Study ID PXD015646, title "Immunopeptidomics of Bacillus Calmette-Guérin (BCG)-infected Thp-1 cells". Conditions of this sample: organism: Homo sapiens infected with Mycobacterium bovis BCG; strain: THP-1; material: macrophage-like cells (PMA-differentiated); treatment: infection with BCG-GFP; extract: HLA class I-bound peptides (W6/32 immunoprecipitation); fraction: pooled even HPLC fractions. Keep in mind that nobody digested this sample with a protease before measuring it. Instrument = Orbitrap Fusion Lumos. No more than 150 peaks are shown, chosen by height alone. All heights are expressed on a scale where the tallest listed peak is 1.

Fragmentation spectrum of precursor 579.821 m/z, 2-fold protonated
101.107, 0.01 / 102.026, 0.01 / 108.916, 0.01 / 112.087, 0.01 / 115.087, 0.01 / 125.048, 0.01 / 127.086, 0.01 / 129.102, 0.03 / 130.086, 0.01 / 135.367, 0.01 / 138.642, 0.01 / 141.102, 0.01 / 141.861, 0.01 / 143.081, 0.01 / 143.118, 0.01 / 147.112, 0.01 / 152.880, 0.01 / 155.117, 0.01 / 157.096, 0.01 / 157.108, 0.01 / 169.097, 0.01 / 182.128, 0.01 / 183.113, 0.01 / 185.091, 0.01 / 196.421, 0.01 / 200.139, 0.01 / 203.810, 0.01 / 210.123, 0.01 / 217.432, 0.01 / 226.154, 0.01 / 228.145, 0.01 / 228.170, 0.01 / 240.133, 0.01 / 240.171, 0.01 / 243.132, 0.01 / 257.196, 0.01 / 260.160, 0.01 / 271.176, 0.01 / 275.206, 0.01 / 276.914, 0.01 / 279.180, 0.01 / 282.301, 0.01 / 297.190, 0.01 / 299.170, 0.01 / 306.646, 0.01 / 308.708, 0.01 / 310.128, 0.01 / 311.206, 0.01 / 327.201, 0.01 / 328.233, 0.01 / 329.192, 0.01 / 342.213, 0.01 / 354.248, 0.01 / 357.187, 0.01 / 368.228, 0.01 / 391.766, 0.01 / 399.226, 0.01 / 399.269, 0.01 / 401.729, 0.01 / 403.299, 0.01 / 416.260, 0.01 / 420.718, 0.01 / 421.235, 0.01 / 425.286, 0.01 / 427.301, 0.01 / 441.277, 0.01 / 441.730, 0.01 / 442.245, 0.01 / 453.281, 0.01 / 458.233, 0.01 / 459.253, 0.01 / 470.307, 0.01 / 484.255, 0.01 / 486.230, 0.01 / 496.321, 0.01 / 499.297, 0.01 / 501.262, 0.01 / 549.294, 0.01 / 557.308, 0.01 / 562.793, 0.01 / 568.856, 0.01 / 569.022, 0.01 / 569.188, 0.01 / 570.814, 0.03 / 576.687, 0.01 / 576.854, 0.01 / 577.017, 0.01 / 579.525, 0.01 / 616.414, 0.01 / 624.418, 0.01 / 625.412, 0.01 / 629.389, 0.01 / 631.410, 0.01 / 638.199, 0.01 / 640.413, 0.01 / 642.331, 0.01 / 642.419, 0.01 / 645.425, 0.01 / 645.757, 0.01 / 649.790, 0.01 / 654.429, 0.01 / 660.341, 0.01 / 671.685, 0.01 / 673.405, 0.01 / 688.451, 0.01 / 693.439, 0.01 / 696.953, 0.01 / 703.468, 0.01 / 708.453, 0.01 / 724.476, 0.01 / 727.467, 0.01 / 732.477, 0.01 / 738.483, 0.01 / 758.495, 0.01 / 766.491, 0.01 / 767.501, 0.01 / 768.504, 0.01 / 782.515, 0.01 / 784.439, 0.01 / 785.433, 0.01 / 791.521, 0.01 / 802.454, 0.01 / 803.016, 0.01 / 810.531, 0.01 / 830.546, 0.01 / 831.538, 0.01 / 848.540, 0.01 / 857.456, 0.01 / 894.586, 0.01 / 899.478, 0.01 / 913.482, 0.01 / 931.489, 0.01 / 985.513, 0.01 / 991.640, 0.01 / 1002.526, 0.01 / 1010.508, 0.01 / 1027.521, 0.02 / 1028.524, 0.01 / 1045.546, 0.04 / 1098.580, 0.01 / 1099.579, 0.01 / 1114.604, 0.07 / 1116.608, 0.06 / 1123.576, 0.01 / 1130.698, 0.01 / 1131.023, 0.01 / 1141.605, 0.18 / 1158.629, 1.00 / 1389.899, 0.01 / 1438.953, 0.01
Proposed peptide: RAEERTRQL
Certainty: highly likely, 90%
Alternative assignments: none in contention
Modifications: none; Molecular formula: C46H83N19O16; Bond coverage: 8 of 8; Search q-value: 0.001; Protein: Syntaxin-binding protein 2 (STXBP2, Q15833); Observed mass: 1157.627 Da
Peaks accounted for: imm R-NH3 at 112.09, b2 at 228.15, y2-NH3 at 243.13, y2 at 260.16, a3 at 329.19, b3 at 357.19, y6(2+) at 401.73, y3 at 416.26, b7-NH3(2+) at 441.73, a4 at 458.23, b4 at 486.23, y4-H2O at 499.30, prec-H2O(2+) at 570.81, b5 at 642.33, y5 at 673.41, y6-H2O at 784.44, y6 at 802.45, b7 at 899.48, y7-H2O at 913.48, y7 at 931.49, y8-NH3 at 985.51, y8 at 1002.53, b8-NH3 at 1010.51, b8 at 1027.52, b8 M+1 at 1028.52, prec at 1158.63